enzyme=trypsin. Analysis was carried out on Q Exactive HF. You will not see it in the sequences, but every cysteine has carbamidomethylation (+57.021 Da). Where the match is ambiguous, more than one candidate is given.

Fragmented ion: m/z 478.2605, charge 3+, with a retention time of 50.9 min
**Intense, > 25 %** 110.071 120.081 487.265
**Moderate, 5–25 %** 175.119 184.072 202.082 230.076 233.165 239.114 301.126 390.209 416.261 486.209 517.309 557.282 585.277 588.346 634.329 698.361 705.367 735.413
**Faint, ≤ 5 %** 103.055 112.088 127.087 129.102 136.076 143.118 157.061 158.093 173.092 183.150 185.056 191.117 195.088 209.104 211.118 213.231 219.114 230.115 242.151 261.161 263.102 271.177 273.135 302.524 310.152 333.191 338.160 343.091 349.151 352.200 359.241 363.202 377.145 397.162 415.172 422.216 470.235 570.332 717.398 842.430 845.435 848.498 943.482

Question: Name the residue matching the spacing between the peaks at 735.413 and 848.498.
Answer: The gap is 113.085, which matches leucine or isoleucine (L/I), residue mass 113.084.

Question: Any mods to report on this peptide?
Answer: No modifications to list.

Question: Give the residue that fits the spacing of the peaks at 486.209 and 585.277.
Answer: Observed 99.068, residue mass 99.068, matched to valine (V).

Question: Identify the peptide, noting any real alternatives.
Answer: HYNAVIFATGAIR (secure)

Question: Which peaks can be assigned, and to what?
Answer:
| m/z | ion |
|---|---|
| 110.071 | Imm-H |
| 112.088 | Imm-R-NH3 |
| 120.081 | Imm-F |
| 136.076 | Imm-Y |
| 158.093 | y1-NH3 |
| 173.092 | int(AT) |
| 175.119 | y1 |
| 191.117 | int(FA-CO) |
| 219.114 | int(FA) |
| 230.115 | int(ATG) |
| 233.165 | int(IF-CO) |
| 242.151 | int(GAI) |
| 261.161 | int(IF) |
| 271.177 | y2-NH3 |
| 273.135 | a2 |
| 301.126 | b2 |
| 349.151 | int(YNA) |
| 359.241 | y3 |
| 397.162 | b3-H2O |
| 415.172 | b3 |
| 416.261 | y4 |
| 486.209 | b4 |
| 517.309 | y5 |
| 557.282 | a5 |
| 570.332 | y6-H2O |
| 585.277 | b5 |
| 588.346 | y6 |
| 698.361 | b6 |
| 717.398 | y7-H2O |
| 735.413 | y7 |
| 845.435 | b7 |
| 848.498 | y8 |
Further peaks fit a co-eluting peptide: NDFLTHAFPGSAR, charge 3, m/z 478.24; its peaks: b2 230.076, b3 377.145, y4 390.209, y5 487.265, y6 634.329, y7 705.367, y8 842.430